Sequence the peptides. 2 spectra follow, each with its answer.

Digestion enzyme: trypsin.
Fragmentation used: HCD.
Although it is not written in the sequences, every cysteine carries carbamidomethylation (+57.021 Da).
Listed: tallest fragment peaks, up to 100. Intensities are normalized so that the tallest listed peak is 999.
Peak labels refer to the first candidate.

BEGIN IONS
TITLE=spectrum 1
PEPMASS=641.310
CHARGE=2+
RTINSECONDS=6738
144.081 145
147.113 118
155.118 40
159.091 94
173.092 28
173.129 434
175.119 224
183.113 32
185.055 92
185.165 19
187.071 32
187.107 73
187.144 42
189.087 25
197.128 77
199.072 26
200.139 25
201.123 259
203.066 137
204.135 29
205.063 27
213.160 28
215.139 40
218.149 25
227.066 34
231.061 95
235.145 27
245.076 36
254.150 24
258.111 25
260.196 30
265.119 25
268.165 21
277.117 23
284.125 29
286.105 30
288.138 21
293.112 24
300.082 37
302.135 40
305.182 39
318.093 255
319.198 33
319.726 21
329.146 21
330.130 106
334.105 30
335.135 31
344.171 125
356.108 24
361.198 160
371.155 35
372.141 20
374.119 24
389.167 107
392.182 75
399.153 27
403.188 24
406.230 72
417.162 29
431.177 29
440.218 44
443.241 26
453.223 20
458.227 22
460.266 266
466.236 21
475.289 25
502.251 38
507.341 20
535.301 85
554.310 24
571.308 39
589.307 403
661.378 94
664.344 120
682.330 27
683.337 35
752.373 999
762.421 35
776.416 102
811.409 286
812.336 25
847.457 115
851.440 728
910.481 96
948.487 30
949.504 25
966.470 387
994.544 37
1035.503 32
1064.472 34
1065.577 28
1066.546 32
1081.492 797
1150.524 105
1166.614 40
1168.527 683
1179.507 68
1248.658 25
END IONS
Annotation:
175.12 → y1
361.20 → y2
460.27 → y3
589.31 → y4
752.37 → y5
851.44 → y6
966.47 → y7
1081.49 → y8
1168.53 → y9
201.12 → b2
431.18 → b4
344.17 → y2-NH3
443.24 → y3-NH3
1064.47 → y8-NH3
1150.52 → y9-H2O
183.11 → b2-H2O
173.13 → a2
185.06 → int(SN[Deamidated]-H2O)
203.07 → int(SN[Deamidated])
231.06 → int(N[Deamidated]D)
265.12 → int(YE-CO)
293.11 → int(YE)
300.08 → int(SN[Deamidated]D-H2O)
318.09 → int(SN[Deamidated]D)
330.13 → int(N[Deamidated]DV)
392.18 → int(VYE)
417.16 → int(SN[Deamidated]DV)
159.09 → imm W
Top hit: LSN[Deamidated]DVYEVWR - almost certain
Mods: deamidation on N3 | Elemental formula: C58H84N14O19 | Explained intensity: 67%

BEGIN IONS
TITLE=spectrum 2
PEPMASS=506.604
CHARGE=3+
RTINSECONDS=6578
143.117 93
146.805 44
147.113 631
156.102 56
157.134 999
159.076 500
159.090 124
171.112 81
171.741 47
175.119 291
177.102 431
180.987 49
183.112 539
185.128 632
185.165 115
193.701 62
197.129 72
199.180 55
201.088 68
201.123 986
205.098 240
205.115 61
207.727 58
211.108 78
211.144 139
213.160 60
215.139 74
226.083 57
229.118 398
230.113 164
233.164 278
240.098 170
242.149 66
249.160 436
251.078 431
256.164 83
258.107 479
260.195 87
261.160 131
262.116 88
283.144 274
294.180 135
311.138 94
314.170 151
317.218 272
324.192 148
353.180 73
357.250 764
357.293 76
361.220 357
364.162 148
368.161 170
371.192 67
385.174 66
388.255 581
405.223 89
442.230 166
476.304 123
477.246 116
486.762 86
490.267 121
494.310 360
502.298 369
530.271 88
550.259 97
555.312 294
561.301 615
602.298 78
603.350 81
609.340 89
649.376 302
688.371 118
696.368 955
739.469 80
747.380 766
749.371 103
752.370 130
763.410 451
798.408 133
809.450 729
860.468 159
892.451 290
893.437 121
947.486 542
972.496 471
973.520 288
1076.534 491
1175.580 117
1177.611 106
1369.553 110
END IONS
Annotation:
147.11 → y1
260.20 → y2
317.22 → y3
388.26 → y4
502.30 → y5
763.41 → y7
892.45 → y8
185.13 → b2
314.17 → b3
442.23 → b4
555.31 → b5
530.27 → y10-NH3^2
157.13 → a2
242.15 → int(AGL)
353.18 → int(IEQ-H2O)
371.19 → int(IEQ)
Top hit: AIEQIAENFNAGLK - highly likely
Mods: none | Elemental formula: C67H108N18O22 | Explained intensity: 24%